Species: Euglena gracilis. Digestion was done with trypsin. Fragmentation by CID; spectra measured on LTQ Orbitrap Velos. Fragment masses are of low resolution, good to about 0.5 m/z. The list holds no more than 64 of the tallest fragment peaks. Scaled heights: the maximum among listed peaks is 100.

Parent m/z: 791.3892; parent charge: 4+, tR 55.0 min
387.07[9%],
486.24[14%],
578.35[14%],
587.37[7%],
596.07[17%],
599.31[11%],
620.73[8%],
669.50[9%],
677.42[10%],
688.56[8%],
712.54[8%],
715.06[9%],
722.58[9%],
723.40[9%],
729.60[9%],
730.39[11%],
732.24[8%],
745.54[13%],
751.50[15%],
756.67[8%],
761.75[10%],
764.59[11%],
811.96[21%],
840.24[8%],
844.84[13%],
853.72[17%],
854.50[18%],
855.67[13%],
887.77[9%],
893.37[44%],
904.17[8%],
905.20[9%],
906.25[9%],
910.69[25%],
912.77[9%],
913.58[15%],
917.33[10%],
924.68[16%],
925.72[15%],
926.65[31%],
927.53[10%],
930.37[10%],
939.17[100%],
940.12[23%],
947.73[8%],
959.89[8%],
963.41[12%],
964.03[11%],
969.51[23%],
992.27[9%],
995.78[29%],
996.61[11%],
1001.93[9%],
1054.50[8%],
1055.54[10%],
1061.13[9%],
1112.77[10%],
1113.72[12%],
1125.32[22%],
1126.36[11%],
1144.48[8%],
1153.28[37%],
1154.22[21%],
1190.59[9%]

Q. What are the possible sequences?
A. C(+57.02)PEVLMKPSMIGLEAC(+57.02)GVHETTFNSINK
Est. probability: 99%
Other candidates: none close

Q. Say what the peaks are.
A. 722.58 y6 | 1190.59 y10 | 910.69 y16²⁺ | 939.17 y17²⁺ | 1061.13 y19²⁺ | 1153.28 y21²⁺ | 893.37 y24³⁺ | 387.07 b3 | 486.24 b4 | 599.31 b5 | 730.39 b6 | 587.37 b10²⁺ | 1055.54 b19²⁺